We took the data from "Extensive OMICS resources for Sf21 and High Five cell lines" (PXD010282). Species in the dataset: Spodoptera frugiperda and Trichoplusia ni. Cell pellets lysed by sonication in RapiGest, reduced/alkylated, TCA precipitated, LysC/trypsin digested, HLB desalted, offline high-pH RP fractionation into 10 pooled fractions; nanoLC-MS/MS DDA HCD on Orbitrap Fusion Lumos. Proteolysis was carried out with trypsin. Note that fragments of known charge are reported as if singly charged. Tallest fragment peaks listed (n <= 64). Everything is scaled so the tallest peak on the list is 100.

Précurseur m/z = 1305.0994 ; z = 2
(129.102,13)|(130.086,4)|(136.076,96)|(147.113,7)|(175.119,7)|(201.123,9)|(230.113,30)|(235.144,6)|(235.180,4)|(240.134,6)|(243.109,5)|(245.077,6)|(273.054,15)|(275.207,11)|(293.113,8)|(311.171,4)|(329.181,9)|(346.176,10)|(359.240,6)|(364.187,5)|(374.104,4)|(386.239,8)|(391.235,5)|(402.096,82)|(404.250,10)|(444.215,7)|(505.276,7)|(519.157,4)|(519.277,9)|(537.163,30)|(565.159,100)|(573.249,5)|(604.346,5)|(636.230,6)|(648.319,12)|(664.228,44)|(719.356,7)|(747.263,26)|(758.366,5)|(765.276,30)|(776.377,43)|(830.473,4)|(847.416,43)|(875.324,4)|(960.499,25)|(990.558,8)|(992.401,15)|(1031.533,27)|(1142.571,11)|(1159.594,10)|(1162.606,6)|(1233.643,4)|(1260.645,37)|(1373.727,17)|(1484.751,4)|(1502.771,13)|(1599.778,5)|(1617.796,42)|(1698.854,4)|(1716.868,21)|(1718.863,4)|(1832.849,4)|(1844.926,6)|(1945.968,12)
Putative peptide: C[+39.9949]EEYVTQVDELTQALAGAEDEKK, probability 75%
Measured neutral mass: 2608.184 Da
Fragment ions:
- y1, 147.113
- y2, 275.207
- y3, 404.250
- y4, 519.277
- y5, 648.319
- y6, 719.356
- y7, 776.377
- y8, 847.416
- y9, 960.499
- y10, 1031.533
- y11, 1159.594
- y12, 1260.645
- y13, 1373.727
- y14, 1502.771
- y15, 1617.796
- y16, 1716.868
- y17, 1844.926
- y18, 1945.968
- b2, 273.054
- b3, 402.096
- b4, 565.159
- b5, 664.228
- b6, 765.276
- b8, 992.401
- y1-H2O, 129.102
- y1-NH3, 130.086
- y3-H2O, 386.239
- y7-H2O, 758.366
- y11-NH3, 1142.571
- y14-H2O, 1484.751
- y15-H2O, 1599.778
- y16-H2O, 1698.854
- b6-H2O, 747.263
- b7-H2O, 875.324
- a3, 374.104
- a4, 537.163
- a5, 636.230
- int(VT), 201.123
- int(TQ), 230.113
- int(DE), 245.077
- int(EY), 293.113
- int(VTQ-H2O), 311.171
- int(VTQ), 329.181
- int(YVT-H2O), 346.176
- int(YVT), 364.187
- immonium Y, 136.076